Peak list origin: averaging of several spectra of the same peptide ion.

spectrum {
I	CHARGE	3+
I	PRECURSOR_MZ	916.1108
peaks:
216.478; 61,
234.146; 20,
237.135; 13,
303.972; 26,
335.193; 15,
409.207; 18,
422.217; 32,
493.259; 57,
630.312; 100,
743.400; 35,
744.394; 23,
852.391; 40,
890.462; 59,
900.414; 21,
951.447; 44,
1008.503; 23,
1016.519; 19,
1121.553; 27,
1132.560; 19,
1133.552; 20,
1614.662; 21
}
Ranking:
#1 TGSGQNGLHVGIYDTNNQFIHASTSK: 0.99
Intensity explained: 79% | Source protein: Probable endopeptidase NlpC (nlpC, P23898) | Protein positions: 107-132
Annotation:
* 234.146 = y2
* 237.135 = int HV
* 335.193 = y3
* 422.217 = y4
* 493.259 = y5
* 630.312 = y6
* 743.400 = y7
* 744.394 = y7 M+1
* 852.391 = b9
* 890.462 = y8
* 951.447 = b10
* 1008.503 = b11
* 1016.519 = y18++
* 1121.553 = b12
* 1132.560 = y10
* 1133.552 = y10 M+1

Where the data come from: The analysed material came from Escherichia coli. The data were collected using HCD fragmentation.